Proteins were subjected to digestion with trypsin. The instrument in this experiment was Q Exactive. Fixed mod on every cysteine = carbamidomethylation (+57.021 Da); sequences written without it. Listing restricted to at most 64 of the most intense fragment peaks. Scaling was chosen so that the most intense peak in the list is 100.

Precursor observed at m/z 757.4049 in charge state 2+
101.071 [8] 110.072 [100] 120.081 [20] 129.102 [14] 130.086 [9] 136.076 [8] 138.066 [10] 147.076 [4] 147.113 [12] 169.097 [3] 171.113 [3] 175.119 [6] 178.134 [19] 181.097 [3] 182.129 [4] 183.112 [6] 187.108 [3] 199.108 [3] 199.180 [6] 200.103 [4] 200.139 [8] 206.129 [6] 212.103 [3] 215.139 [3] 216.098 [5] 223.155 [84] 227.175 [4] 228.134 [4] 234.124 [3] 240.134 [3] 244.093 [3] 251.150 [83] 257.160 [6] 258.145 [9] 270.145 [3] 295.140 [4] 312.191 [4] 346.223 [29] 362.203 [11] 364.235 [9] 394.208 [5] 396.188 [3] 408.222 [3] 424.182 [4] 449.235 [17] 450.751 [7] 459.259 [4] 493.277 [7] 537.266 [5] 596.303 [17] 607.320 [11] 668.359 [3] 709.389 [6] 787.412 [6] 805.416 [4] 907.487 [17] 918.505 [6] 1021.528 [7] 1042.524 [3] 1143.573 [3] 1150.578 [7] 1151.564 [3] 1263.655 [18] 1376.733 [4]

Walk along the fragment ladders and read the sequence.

Precursor m/z 757.4049 at 2+ works out to 1512.795 Da neutral mass.

y series from the C-terminal end, starting value H2O + H+ (19.018):
y1 147.113: +128.095 = K
y3 362.203: +215.090 = a gap consistent with N + T, or Q + S
y4 449.235: +87.032 = S
y5 596.303: +147.068 = F
y6 709.389: +113.086 = L/I
y8 907.487: +198.098 = a gap consistent with P + T
y9 1021.528: +114.041 = N
y10 1150.578: +129.050 = E
y11 1263.655: +113.077 = L/I
y12 1376.733: +113.078 = L/I
Delta mass, final y ion to intact peptide (MH+): 137.07 = H

b series from the N-terminal end, starting value H+ (1.007):
b2 251.150: +250.143 = a gap consistent with H + L/I
b3 364.235: +113.085 = L/I
b4 493.277: +129.042 = E
b5 607.320: +114.043 = N
b7 805.416: +198.096 = a gap consistent with P + T
b8 918.505: +113.089 = L/I

These steps get as far as HLLEN<gap 198.096>LFS<gap 215.090>K, leaving the gaps open. L is written for L/I.

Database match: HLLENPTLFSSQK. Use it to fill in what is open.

198.096 = PT (calculated 198.100)
215.090 = SQ (calculated 215.091)
Whole peptide: calculated 1512.794 Da, measured 1512.795.

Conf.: 99%
Identified fragments: 101.071 Q immonium | 110.072 H immonium | 120.081 F immonium | 129.102 y1-H2O | 130.086 y1-NH3 | 147.113 y1 | 171.113 int PT-CO | 181.097 int PT-H2O | 199.108 int PT | 199.180 int LL-CO | 212.103 int NP | 215.139 int TL | 216.098 int SQ | 223.155 a2 | 227.175 int LL | 244.093 int EN | 251.150 b2 | 257.160 y2-H2O | 258.145 y2-NH3 | 312.191 int PTL | 346.223 b3-H2O | 362.203 y3 | 364.235 b3 | 394.208 b7-H2O²⁺ | 449.235 y4 | 450.751 b8-H2O²⁺ | 459.259 int PTLF | 493.277 b4 | 596.303 y5 | 607.320 b5 | 709.389 y6 | 787.412 b7-H2O | 805.416 b7 | 907.487 y8 | 918.505 b8 | 1021.528 y9 | 1150.578 y10 | 1263.655 y11 | 1376.733 y12